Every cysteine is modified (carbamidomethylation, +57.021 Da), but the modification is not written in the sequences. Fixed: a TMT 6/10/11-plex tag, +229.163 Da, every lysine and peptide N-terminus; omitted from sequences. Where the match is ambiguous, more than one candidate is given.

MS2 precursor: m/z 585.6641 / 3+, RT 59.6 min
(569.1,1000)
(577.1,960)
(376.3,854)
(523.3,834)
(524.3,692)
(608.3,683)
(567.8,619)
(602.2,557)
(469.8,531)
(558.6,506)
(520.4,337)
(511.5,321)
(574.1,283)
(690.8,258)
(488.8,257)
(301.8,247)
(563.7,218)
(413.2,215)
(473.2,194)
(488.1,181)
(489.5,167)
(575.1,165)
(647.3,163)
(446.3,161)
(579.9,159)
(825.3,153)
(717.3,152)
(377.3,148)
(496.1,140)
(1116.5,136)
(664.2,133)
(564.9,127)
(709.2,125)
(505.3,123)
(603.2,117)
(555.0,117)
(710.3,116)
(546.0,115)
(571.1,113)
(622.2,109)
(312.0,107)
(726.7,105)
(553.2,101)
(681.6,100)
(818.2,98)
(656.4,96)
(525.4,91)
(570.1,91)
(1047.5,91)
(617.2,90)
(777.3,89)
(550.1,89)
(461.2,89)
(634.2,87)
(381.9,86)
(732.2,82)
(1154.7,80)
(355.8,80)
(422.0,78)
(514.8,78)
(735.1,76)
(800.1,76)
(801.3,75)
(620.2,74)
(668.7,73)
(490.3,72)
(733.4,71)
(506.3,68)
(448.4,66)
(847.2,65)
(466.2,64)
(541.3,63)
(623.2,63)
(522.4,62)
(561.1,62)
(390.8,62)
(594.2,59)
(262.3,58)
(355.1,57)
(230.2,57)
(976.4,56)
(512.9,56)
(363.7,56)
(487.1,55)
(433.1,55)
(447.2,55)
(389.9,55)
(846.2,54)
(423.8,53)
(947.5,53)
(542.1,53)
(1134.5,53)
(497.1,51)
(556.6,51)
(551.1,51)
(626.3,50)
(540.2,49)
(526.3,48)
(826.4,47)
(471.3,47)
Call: IEFLNEASVM(ox)K - 0.99
Theoretical neutral mass: 1753.9690 Da; Mass error: +0.8 ppm; Matched intensity: 25%; Bonds covered: 6 of 10; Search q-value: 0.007; Measured neutral mass: 1753.970 Da; Residues the ladder does not order: I1-F3, L4-N5, A7-S8
Fragment ions: 376.3 [y1], 523.3 [y2], 622.2 [y3], 390.8 [y5^2], 569.1 [y8^2], 423.8 [b5^2], 617.2 [b9^2], 690.8 [b10^2], 505.3 [y2-H2O], 558.6 [b8-H2O^2], 579.9 [parent-H2O^3], 377.3 [y1 13C]

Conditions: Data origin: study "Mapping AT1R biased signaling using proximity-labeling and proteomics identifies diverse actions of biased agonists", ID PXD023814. Sample origin: Homo sapiens. The sample: material: cells (streptavidin-enriched proximity-labeled proteins); genotype: doxycycline-inducible AT1R-APEX overexpression; extract: biotin-streptavidin enrichment; method: TMT multiplexed labeling, Orbitrap. The enzyme used for digestion was trypsin. Precursors were fragmented using CID. The fragment scans are low resolution (about ±0.5 m/z).